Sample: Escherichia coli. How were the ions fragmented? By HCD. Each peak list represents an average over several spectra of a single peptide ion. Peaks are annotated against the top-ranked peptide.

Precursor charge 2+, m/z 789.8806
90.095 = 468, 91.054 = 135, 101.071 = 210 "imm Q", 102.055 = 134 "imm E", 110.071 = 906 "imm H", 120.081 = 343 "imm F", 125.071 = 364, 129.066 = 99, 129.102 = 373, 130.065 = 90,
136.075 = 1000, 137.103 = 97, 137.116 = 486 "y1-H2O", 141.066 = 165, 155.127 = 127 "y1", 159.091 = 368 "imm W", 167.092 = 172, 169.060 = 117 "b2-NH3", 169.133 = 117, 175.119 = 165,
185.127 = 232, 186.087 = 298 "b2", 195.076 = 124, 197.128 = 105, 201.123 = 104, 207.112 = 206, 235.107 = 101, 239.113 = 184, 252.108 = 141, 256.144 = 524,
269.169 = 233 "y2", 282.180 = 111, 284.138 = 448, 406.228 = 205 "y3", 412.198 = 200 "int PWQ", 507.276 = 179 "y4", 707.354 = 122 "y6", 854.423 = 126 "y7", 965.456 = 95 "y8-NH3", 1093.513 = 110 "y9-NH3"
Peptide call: ANPWQQFAETHNK[+8.0142]
Confidence: very high
Mods: a heavy SILAC label on K13; Formula: C64[13C]6H99N19[15N]2O21; Calculated monoisotopic mass: 1577.7466 Da; Bonds covered: 7 of 12; Residues whose order the peaks leave open: A1-N2, P3-Q6, A8-E9